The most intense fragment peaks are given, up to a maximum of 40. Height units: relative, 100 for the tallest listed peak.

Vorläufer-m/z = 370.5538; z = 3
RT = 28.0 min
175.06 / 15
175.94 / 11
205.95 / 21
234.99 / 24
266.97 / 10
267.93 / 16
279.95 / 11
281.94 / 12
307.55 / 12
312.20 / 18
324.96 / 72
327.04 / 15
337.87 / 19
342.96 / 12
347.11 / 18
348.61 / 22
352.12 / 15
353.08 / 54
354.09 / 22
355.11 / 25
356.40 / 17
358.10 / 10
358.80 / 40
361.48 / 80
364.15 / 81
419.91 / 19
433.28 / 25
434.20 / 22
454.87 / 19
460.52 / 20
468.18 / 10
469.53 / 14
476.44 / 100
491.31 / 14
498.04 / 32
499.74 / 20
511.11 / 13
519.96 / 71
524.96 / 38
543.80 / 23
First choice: ASLHIQGGAKK (fairly high)
Error: +3.8 ppm
Order taken from the database: H4-K11
Fragment annotation:
419.91  y8 2+
476.44  y9 2+
519.96  y10 2+

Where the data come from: Source organism: Acidithiobacillus caldus. The sample: strain: DSM 8584; genome: GCF_000175575.2; setting: axenic continuous culture, 38 °C; medium: Mackintosh basal salt medium with 5 mM potassium tetrathionate, pH 2.0. Proteins were proteolysed with trypsin. Spectra were acquired by CID fragmentation; the instrument was LTQ Orbitrap Elite. MS2 resolution: low (0.5 m/z tolerance).